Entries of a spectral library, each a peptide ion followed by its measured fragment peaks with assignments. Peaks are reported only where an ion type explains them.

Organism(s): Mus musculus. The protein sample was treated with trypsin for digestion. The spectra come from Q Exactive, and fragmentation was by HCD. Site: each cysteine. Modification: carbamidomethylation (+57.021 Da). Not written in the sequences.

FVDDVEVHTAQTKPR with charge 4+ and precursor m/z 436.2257
120.080	10000 "imm. F"
175.118	1873 "y1"
187.107	829 "VD-CO internal"
201.122	527 "VE-CO internal"
203.065	665 "DD-CO internal"
209.139	572 "VH-CO internal"
215.102	451 "VD internal"
219.148	2856 "a2"
229.118	424 "VE internal"
231.061	721 "DD internal"
237.133	853 "VH internal"
239.113	497 "HT internal"
247.144	358 "b2"
272.171	1006 "y2"
330.128	444 "VDD internal"
348.166	256 "EVH-H2O internal"
366.176	317 "EVH internal"
400.266	231 "y3"
459.170	281 "DDVE internal"
460.755	1465 "y8-H2O++"
469.760	1566 "y8++"
501.313	479 "y4"
510.289	240 "y9-H2O++"
519.296	617 "y9++"
574.809	851 "y10-H2O++"
583.816	747 "y10++"
629.371	406 "y5"
633.349	595 "y11++"
690.862	392 "y12++"
700.408	1310 "y6"
748.376	334 "y13++"
801.454	2122 "y7"
938.514	853 "y8"
1037.581	346 "y9"
Chance of being right: 99%

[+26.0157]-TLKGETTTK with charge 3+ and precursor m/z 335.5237
74.060	4363 "y1++"
84.044	9390 "imm. E-H2O"
84.081	8320 "imm. K-NH3"
86.096	2646 "imm. L/I"
100.076	498 "a1"
101.107	273 "imm. K"
102.055	449 "imm. E"
129.102	10000 "y1-H2O"
130.086	2725 "y1-NH3"
147.112	2852 "y1"
159.076	225 "GE-CO internal"
175.107	437 "y3++"
185.091	623 "TT-H2O internal"
185.128	265 "b3++"
187.070	264 "GE internal"
203.101	386 "TT internal"
213.159	1820 "a2"
230.149	604 "y2-H2O"
241.154	346 "b2"
242.185	397 "LK internal"
248.159	1898 "y2"
315.164	220 "KGE internal"
319.678	209 "b6-H2O++"
349.207	1302 "y3"
373.704	250 "y7-H2O++"
374.196	1002 "y7-NH3++"
382.709	1351 "y7++"
430.246	223 "y8-H2O++"
439.251	876 "y8++"
450.254	878 "y4"
618.307	804 "y6-H2O"
636.317	3474 "y6"
764.412	671 "y7"
Chance of being right: 85%